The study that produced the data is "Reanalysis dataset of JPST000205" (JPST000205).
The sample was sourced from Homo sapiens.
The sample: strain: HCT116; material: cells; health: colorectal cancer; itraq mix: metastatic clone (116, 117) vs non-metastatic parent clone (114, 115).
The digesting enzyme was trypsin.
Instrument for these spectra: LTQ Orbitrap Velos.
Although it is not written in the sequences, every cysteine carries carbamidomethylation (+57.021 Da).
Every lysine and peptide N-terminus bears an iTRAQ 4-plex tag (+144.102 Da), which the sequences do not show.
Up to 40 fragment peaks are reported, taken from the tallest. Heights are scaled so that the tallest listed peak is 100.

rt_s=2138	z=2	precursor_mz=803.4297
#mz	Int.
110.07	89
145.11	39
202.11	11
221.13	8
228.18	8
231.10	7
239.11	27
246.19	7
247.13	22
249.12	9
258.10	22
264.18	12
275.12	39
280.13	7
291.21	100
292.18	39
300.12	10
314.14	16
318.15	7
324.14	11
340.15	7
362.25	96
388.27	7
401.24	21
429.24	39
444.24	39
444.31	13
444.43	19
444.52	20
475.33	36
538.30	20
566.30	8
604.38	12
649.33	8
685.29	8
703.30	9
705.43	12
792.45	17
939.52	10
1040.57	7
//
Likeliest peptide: FHHTFSTEIAK
Match confidence: confident
PTMs: only the fixed ones
Matched intensity: 75%
Protein's organism: Homo sapiens
Neutral mass: 1604.845 Da
Residues the ladder does not order: none
Annotated peaks: 110.07 = imm(H), 145.11 = intact tag, 221.13 = TF-CO internal, 231.10 = TE internal, 239.11 = HT internal, 247.13 = HH-CO internal, 249.12 = TF internal, 264.18 = a1, 275.12 = HH internal, 291.21 = y1, 292.18 = b1, 362.25 = y2, 401.24 = a2, 429.24 = b2, 475.33 = y3, 538.30 = a3, 566.30 = b3, 604.38 = y4, 649.33 = b4-H2O, 705.43 = y5, 792.45 = y6, 939.52 = y7, 1040.57 = y8